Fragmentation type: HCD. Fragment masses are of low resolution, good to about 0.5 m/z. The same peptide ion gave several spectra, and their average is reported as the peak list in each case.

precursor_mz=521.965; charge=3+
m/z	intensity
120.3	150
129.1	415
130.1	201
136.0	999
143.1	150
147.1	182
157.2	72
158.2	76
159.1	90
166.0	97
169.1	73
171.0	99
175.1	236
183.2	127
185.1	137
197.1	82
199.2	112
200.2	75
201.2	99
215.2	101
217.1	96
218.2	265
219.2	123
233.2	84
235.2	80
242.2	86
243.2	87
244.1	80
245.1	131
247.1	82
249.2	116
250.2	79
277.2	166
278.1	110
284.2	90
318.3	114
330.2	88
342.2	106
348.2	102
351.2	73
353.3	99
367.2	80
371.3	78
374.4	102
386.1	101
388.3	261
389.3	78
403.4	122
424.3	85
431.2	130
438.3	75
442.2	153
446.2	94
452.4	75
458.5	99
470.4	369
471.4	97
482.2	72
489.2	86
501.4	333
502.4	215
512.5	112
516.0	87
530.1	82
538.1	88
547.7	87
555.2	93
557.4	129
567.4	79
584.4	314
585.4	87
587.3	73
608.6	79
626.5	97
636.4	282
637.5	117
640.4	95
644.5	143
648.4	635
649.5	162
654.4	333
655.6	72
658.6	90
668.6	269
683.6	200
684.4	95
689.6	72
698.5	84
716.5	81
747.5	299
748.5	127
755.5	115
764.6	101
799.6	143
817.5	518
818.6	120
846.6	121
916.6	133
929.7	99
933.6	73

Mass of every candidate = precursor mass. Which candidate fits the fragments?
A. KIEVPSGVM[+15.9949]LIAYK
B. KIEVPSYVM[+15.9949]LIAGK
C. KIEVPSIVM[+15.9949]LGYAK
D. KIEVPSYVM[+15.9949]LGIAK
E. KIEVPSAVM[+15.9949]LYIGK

Answer: D, KIEVPSYVM[+15.9949]LGIAK. Matched fragment ions of the b and y series: 9 for A, 17 for B, 13 for C, 19 for D and 10 for E.

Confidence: 99%
Peak assignments: 136.0 -> imm(Y) | 648.4 -> y6 | 817.5 -> b7 | 129.1 -> y1-H2O | 470.4 -> b4 | 501.4 -> y5 | 654.4 -> b6 | 747.5 -> y7 | 636.4 -> b6-H2O | 218.2 -> y2 | 388.3 -> y4 | 147.1 -> y1 | 649.5 -> y6 M+1 | 916.6 -> b8 | 748.5 -> y7 M+1 | 818.6 -> b7 M+1 | 637.5 -> b6-H2O M+1 | 374.4 -> y7++ | 201.2 -> y2-NH3 | 353.3 -> b3-H2O | 471.4 -> b4 M+1 | 626.5 -> a6 | 284.2 -> b5++ | 242.2 -> b2 | 567.4 -> b5 | 608.6 -> b11-H2O++ | 389.3 -> y4 M+1 | 452.4 -> b4-H2O